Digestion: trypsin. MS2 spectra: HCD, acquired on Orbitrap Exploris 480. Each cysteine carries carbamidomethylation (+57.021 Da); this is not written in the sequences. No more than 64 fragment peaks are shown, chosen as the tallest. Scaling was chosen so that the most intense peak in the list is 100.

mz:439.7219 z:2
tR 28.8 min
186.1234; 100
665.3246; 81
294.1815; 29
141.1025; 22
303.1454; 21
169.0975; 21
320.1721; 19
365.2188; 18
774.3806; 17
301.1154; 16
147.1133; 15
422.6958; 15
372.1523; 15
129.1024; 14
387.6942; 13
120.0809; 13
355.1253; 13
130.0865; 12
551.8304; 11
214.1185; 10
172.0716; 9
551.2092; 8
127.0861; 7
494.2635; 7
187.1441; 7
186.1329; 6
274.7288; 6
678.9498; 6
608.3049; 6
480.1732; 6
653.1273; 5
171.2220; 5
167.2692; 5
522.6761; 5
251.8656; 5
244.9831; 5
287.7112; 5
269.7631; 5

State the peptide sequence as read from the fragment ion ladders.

For precursor m/z 439.7219 and charge 2+: neutral mass 877.429 Da.

The y ladder begins at 19.018 (water plus a proton) and is read from the C-terminus:
y1 147.1133: +128.0955 = K
y2 294.1815: +147.0682 = F
y3 365.2188: +71.0373 = A
y4 494.2635: +129.0447 = E
y5 608.3049: +114.0414 = N
y6 665.3246: +57.0197 = G
Final y -> MH+: 213.11 = a gap that may be G + R, or N + V (this step gives no order)

Together the steps give [gap 213.11]GNEAFK, with each open stretch written as its mass.

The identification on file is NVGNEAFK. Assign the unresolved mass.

NV weighs 213.111, for the gap of 213.11.
The peptide's calculated mass is 877.429 Da.

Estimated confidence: 0.99
Fragment assignments:
a2 186.1234
y6 665.3246
y2 294.1815
y3 365.2188
internal GNE 301.1154
y1 147.1133
internal GNEA 372.1523
y1-H2O 129.1024
imm(F) 120.0809
y1-NH3 130.0865
b2 214.1185
internal GN 172.0716
y4 494.2635
y5 608.3049